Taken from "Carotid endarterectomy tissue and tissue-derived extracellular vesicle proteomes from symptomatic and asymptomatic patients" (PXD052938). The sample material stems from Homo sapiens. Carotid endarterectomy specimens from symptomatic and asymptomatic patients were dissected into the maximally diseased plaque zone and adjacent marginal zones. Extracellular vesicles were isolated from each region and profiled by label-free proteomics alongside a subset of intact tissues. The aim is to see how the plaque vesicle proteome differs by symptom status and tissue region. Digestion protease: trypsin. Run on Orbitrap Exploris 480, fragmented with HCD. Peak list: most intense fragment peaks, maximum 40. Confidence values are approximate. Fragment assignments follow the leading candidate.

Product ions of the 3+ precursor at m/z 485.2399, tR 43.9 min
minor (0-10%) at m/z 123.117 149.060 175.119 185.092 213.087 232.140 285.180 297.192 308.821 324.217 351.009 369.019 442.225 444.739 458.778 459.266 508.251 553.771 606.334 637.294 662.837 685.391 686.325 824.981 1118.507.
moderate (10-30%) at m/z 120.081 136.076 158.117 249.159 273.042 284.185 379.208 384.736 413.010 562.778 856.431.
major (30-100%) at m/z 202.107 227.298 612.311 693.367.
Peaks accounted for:
120.08,Imm-F
175.12,y1
213.09,b2-H2O
232.14,y2
379.21,y3
442.23,y10(3+)
444.74,y7-H2O(2+)
508.25,y4
553.77,y8-H2O(2+)
562.78,y8(2+)
612.31,y9(2+)
637.29,y5
662.84,y10(2+)
686.33,b5-H2O
Interpretation: ETVW(diox)RLEEFGR, probability 0.85
Chemical formula: C64H96N18O21
Monoisotopic mass: 1452.6997 Da
Mass error: -1.3 ppm
Share of listed intensity explained: 25%
Bond coverage: 8 of 10
Protein match: HLA class II histocompatibility antigen, DR alpha chain (HLA-DRA, P01903)
Residues: 65-75
Protein's organism: Homo sapiens
Measured neutral mass: 1452.698 Da
Order not shown by the fragments: W4-L6